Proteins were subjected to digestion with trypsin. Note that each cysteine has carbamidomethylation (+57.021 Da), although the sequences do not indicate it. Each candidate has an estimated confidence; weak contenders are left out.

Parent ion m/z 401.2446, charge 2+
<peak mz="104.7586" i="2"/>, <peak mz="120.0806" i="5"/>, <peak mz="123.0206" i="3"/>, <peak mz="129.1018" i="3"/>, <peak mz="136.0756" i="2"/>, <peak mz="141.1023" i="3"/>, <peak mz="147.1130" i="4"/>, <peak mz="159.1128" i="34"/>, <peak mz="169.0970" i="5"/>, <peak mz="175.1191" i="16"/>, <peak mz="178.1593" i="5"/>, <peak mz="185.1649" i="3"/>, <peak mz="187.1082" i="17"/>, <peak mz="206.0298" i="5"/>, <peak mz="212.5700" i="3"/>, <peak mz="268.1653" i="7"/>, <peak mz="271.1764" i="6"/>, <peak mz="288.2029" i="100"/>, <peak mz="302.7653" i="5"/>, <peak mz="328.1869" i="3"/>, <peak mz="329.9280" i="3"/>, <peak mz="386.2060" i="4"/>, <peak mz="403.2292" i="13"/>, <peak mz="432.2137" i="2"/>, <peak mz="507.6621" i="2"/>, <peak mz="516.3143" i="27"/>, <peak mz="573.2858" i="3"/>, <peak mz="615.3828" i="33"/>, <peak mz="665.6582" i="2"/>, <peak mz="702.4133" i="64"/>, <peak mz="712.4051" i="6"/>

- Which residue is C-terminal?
  R, that is, arginine.

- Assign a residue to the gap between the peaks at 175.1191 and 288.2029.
  gap=113.0838; residue=leucine or isoleucine (L/I); residue mass=113.0841

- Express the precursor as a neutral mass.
  First m/z − 1.00728, then × 2: 800.475 Da.

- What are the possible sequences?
  VSVLDLR, secure, 99%

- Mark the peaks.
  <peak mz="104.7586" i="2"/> n/a, <peak mz="120.0806" i="5"/> n/a, <peak mz="123.0206" i="3"/> n/a, <peak mz="129.1018" i="3"/> n/a, <peak mz="136.0756" i="2"/> n/a, <peak mz="141.1023" i="3"/> n/a, <peak mz="147.1130" i="4"/> n/a, <peak mz="159.1128" i="34"/> a2, <peak mz="169.0970" i="5"/> b2-H2O, <peak mz="175.1191" i="16"/> y1, <peak mz="178.1593" i="5"/> n/a, <peak mz="185.1649" i="3"/> n/a, <peak mz="187.1082" i="17"/> b2, <peak mz="206.0298" i="5"/> n/a, <peak mz="212.5700" i="3"/> n/a, <peak mz="268.1653" i="7"/> b3-H2O, <peak mz="271.1764" i="6"/> y2-NH3, <peak mz="288.2029" i="100"/> y2, <peak mz="302.7653" i="5"/> n/a, <peak mz="328.1869" i="3"/> VLD internal, <peak mz="329.9280" i="3"/> n/a, <peak mz="386.2060" i="4"/> y3-NH3, <peak mz="403.2292" i="13"/> y3, <peak mz="432.2137" i="2"/> n/a, <peak mz="507.6621" i="2"/> n/a, <peak mz="516.3143" i="27"/> y4, <peak mz="573.2858" i="3"/> n/a, <peak mz="615.3828" i="33"/> y5, <peak mz="665.6582" i="2"/> n/a, <peak mz="702.4133" i="64"/> y6, <peak mz="712.4051" i="6"/> n/a

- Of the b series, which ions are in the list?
  b2.